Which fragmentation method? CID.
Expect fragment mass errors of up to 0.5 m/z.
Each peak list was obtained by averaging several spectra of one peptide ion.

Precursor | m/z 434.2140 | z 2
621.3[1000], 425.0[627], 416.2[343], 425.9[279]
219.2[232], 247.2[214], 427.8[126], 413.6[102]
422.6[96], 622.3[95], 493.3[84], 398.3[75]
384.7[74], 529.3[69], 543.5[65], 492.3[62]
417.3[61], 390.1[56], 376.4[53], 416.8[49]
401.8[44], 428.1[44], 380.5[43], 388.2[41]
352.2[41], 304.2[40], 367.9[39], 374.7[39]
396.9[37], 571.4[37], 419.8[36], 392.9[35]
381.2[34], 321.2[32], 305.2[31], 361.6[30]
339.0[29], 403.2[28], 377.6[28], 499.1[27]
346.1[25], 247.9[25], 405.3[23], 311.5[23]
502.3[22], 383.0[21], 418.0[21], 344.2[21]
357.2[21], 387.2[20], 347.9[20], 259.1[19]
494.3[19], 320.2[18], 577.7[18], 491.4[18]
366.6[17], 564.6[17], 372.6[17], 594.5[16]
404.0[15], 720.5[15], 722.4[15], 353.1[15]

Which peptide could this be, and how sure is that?
FVGAGSSDK (strong)

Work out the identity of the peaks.
y5: 493.3
y7 +GA: 621.3
b2 +FV: 247.2
b3 +G: 304.2
b4-18: 357.2
a2: 219.2
precursor-18(2+): 425.0
y5 M+1: 494.3
y7 M+1: 622.3

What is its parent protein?
Pre-mRNA-splicing factor cwf17 (cwf17, O94620), residues 283 to 291.

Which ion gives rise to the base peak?
m/z 621.3 = y7; the last 7 residues (GAGSSDK), charge 1+.